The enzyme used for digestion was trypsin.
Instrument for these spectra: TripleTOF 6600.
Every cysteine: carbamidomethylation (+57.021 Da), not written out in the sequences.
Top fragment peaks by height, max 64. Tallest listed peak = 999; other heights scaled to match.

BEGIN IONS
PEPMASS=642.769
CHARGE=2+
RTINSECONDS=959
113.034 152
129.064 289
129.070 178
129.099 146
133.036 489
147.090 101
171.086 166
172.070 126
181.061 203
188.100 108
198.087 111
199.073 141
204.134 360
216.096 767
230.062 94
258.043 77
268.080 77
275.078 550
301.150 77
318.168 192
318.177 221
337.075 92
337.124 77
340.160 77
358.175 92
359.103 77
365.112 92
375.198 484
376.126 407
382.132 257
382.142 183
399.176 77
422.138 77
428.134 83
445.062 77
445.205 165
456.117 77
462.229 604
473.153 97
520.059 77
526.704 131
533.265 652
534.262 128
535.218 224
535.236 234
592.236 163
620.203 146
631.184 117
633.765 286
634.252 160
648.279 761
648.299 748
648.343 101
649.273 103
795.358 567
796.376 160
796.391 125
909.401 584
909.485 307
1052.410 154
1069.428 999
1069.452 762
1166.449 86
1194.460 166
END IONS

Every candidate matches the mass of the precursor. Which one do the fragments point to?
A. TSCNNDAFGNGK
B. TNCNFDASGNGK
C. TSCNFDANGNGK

TNCNFDASGNGK, labeled B. b and y ions with a match: 4 for A, 13 for B and 4 for C.

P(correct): 99%
Matched peaks:
129.099: y1-H2O
172.070: int. GN
188.100: a2
198.087: b2-H2O
199.073: b2-NH3
204.134: y2
216.096: b2
275.078: int. NC
301.150: y3-NH3
318.177: y3
358.175: y4-NH3
359.103: b3-NH3
375.198: y4
376.126: b3
445.205: y5-NH3
462.229: y5
526.704: y10-NH3(2+)
533.265: y6
534.262: y6 13C
535.218: y10(2+)
592.236: y11(2+)
620.203: b5-NH3
633.765: prec-H2O(2+)
634.252: prec-NH3(2+)
648.299: y7
795.358: y8
909.401: y9
1052.410: y10-NH3
1069.428: y10
1166.449: y11-NH3